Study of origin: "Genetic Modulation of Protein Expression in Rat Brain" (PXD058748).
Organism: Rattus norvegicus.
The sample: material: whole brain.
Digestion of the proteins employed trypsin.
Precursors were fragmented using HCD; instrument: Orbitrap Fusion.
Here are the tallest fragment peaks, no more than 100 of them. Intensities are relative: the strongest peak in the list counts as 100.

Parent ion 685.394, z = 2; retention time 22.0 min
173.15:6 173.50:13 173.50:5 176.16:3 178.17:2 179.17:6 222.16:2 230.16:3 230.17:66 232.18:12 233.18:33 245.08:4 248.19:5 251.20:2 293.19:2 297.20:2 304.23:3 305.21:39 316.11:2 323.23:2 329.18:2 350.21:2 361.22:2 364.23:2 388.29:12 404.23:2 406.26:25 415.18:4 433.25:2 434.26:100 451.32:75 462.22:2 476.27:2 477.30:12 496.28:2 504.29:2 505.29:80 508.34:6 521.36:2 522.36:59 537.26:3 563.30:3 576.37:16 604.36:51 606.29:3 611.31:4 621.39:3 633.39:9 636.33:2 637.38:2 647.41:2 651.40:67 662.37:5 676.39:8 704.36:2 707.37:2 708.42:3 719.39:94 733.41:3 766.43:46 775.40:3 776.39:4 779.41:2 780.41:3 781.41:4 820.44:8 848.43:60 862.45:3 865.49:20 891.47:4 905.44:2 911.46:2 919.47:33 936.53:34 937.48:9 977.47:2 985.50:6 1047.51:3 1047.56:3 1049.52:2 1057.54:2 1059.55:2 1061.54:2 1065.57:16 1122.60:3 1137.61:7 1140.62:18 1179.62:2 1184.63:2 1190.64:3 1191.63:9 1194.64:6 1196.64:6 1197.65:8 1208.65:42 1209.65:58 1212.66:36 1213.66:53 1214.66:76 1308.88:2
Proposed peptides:
1. [TMTpro]-EAVDEAK[TMTpro] [0.80]
Precursor neutral mass: 1368.773 Da
Marked peaks:
434.26  b1
719.39  b4
505.29  b2
451.32  y1
651.40  y3
848.43  b5
522.36  y2
604.36  b3
766.43  y4
305.21  cleaved tag
936.53  y6
919.47  b6
406.26  a1
865.49  y5
576.37  a3
477.30  a2
633.39  y3-H2O
820.44  a5
676.39  parent-H2O 2+
415.18  AVDE internal
245.08  DE internal
891.47  a6
433.25  y5 2+
316.11  DEA internal
Another precursor seems to contribute: [TMTpro]-EEVAEGK[TMTpro] (2+), giving y2 508.34, b2 563.30, y3 637.38, b3 662.37, y4 708.42, b4 733.41, b5 862.45